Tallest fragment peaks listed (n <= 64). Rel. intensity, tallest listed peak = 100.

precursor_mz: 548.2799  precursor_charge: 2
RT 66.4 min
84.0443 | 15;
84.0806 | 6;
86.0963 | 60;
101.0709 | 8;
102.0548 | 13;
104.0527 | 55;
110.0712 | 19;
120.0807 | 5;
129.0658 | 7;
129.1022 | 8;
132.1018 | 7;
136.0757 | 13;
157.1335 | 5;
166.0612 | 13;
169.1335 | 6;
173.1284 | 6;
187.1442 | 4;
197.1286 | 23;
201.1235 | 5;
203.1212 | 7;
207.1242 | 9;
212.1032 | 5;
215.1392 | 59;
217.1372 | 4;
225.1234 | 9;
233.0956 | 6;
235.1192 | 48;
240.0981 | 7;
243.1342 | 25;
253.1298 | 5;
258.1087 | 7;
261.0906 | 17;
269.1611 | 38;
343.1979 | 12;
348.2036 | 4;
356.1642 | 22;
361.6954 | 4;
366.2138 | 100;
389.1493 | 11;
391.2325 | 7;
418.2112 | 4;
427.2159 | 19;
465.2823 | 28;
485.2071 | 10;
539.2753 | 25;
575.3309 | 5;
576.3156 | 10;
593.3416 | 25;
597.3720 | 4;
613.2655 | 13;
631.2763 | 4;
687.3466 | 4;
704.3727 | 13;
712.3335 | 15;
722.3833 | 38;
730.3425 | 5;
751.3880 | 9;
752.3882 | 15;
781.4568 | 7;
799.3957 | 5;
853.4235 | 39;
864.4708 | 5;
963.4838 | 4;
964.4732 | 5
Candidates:
1. ELMEQVPHI 99%
PTMs: none; Formula: C48H78N12O15S; Backbone bonds with an ion: 7 of 8; Protein's organism: Homo sapiens; Observed mass: 1094.545 Da
Interpreted peaks:
  132.10 y1
  269.16 y2
  366.21 y3
  465.28 y4
  593.34 y5
  722.38 y6
  361.70 y6^2
  853.42 y7
  427.22 y7^2
  243.13 b2
  631.28 b5
  730.34 b6
  348.20 y3-18
  576.32 y5-17
  704.37 y6-18
  418.21 y7-18^2
  225.12 b2-18
  356.16 b3-18
  485.21 b4-18
  613.27 b5-18
  712.33 b6-18
  102.05 a1
  215.14 a2
  539.28 precursor-18^2
  169.13 internal VP-28
  197.13 internal VP
  207.12 internal PH-28
  233.10 internal ME-28
  235.12 internal PH
  240.10 internal EQ-18
  258.11 internal EQ
  261.09 internal ME
  389.15 internal MEQ
  84.04 immonium E-18
  86.10 immonium L/I
  101.07 immonium Q
  104.05 immonium M
  110.07 immonium H

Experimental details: The sample material stems from Homo sapiens. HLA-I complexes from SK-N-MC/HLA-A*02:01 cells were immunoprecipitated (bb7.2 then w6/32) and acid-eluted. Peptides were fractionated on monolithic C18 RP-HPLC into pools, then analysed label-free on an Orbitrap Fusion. Experimental condition: run type: fraction series; strain: SK-N-MC expressing HLA-A*02:01; material: cells; health: Ewing sarcoma; treatment: interferon gamma; dose: 100 IU/mL; time: 24 h; extract: HLA class I peptides (bb7.2 immunoprecipitation); fraction: 2. The samples were not digested with a protease. MS2 spectra: HCD, acquired on Orbitrap Fusion.